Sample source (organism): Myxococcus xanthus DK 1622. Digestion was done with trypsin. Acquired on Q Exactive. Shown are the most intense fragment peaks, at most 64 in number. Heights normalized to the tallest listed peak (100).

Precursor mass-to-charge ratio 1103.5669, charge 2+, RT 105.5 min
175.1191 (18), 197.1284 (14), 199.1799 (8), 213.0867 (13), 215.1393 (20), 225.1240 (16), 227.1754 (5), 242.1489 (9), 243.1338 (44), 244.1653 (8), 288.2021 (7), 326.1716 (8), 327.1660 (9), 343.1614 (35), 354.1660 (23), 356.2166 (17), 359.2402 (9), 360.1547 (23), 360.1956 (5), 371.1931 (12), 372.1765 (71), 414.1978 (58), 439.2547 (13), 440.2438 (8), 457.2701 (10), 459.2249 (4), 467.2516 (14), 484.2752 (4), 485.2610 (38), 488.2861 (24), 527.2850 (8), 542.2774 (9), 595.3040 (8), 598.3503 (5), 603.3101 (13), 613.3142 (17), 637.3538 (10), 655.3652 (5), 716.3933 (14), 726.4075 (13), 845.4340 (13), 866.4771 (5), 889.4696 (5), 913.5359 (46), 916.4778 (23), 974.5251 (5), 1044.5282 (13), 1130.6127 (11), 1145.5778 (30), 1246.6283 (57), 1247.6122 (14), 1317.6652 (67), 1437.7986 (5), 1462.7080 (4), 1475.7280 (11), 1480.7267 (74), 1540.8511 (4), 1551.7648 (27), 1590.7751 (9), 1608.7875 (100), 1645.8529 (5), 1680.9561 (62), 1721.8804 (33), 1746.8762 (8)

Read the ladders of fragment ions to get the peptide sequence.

The precursor at m/z 1103.5669, charge 2+, has a neutral mass of 2205.119 Da.

The y-ion series, read from the C-terminus, with a start of 19.018 (water plus a proton):
y1 175.1191: +156.1013 = R
y2 288.2021: +113.0830 = L/I
y3 359.2402: +71.0381 = A
y4 488.2861: +129.0459 = E
y5 603.3101: +115.0240 = D
y6 716.3933: +113.0832 = L/I
y7 845.4340: +129.0407 = E
y8 916.4778: +71.0438 = A
y9 1044.5282: +128.0504 = Q
y10 1145.5778: +101.0496 = T
y11 1246.6283: +101.0505 = T
y12 1317.6652: +71.0369 = A
y13 1480.7267: +163.0615 = Y
y14 1551.7648: +71.0381 = A
y15 1608.7875: +57.0227 = G
y16 1721.8804: +113.0929 = L/I
Spacing between the final y ion and MH+: 484.25 = a stretch of undetermined residues

b-ion series, N-terminus onward, starting at 1.007 (a proton):
b2 243.1338: +242.1265 = a gap (could be E + L/I, or K + N, in either order)
b3 372.1765: +129.0427 = E
b4 485.2610: +113.0845 = L/I
b5 598.3503: +113.0893 = L/I
b6 655.3652: +57.0149 = G
b7 726.4075: +71.0423 = A
b8 889.4696: +163.0621 = Y

From these steps alone: {242.1265}ELLGAYATTQAELDEALR. Read L as L or I.

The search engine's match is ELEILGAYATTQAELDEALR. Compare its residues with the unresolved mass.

242.1265: EL, 242.127 by calculation
Total: 2205.116 Da calculated, 2205.119 Da from the precursor.

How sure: 99%
Peak assignments:
- y1, 175.1191
- IL-CO internal, 199.1799
- a2, 215.1393
- b2-H2O, 225.1240
- IL internal, 227.1754
- LGA internal, 242.1489
- b2, 243.1338
- y2, 288.2021
- b3-H2O, 354.1660
- LEI internal, 356.2166
- y3, 359.2402
- b3, 372.1765
- b4-H2O, 467.2516
- b4, 485.2610
- y4, 488.2861
- b5, 598.3503
- y5, 603.3101
- b6-H2O, 637.3538
- b6, 655.3652
- y6, 716.3933
- b7, 726.4075
- y7, 845.4340
- b8, 889.4696
- y8, 916.4778
- y9, 1044.5282
- y10, 1145.5778
- y11, 1246.6283
- y12, 1317.6652
- y13-H2O, 1462.7080
- y13, 1480.7267
- y14, 1551.7648
- y15-H2O, 1590.7751
- y15, 1608.7875
- y16, 1721.8804
Probable co-eluting peptide: DVQAIPTGSISLDIALGVGGVPK, charge 2, m/z 1104.12; its peaks: y2 244.1653, b3 343.1614, b4 414.1978, b5 527.2850, y18 1680.9561